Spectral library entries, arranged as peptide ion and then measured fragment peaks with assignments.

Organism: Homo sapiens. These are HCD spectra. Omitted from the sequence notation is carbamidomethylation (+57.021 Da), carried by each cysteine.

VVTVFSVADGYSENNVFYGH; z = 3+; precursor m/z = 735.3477
m/z:101.07 h:14
m/z:102.06 h:14 id:imm E
m/z:104.05 h:18
m/z:110.07 h:23 id:imm H
m/z:120.08 h:54 id:imm F
m/z:129.10 h:23
m/z:132.10 h:9
m/z:136.08 h:100 id:imm Y
m/z:147.11 h:13
m/z:156.08 h:43 id:y1
m/z:157.13 h:8
m/z:159.09 h:7
m/z:159.11 h:8 id:int. SV-CO
m/z:171.15 h:65 id:a2
m/z:173.13 h:31 id:int. VT-CO
m/z:175.12 h:12
m/z:183.11 h:7 id:int. VT-H2O
m/z:187.11 h:11 id:int. SV
m/z:189.09 h:7 id:int. SE-CO
m/z:193.10 h:7
m/z:195.09 h:7 id:y2-H2O
m/z:199.14 h:41 id:b2
m/z:201.12 h:29 id:int. VT
m/z:213.10 h:54 id:y2
m/z:217.08 h:10 id:int. SE
m/z:229.12 h:9
m/z:235.11 h:9 id:int. FS
m/z:242.15 h:11
m/z:244.09 h:14 id:int. EN
m/z:246.15 h:10
m/z:247.14 h:8 id:int. VF
m/z:282.18 h:39 id:b3-H2O
m/z:300.19 h:29 id:b3
m/z:316.17 h:17
m/z:357.18 h:9
m/z:376.16 h:40 id:y3
m/z:381.25 h:20 id:b4-H2O
m/z:417.21 h:10
m/z:426.30 h:8
m/z:444.31 h:16
m/z:498.27 h:11
m/z:516.28 h:11
m/z:523.23 h:68 id:y4
m/z:549.34 h:7
m/z:597.34 h:7
m/z:611.37 h:10
m/z:615.35 h:12 id:b6-H2O
m/z:622.30 h:13 id:y5
m/z:696.40 h:8
m/z:714.42 h:10 id:b7-H2O
m/z:771.38 h:9
m/z:787.89 h:7
m/z:788.39 h:9
m/z:837.43 h:8
m/z:837.92 h:9
m/z:850.39 h:20 id:y7
m/z:890.48 h:7
m/z:899.44 h:8
m/z:911.49 h:10
m/z:979.43 h:9 id:y8
m/z:982.53 h:15
m/z:997.54 h:9
m/z:1066.46 h:30 id:y9
m/z:1286.55 h:8 id:y11
Match probability: 0.99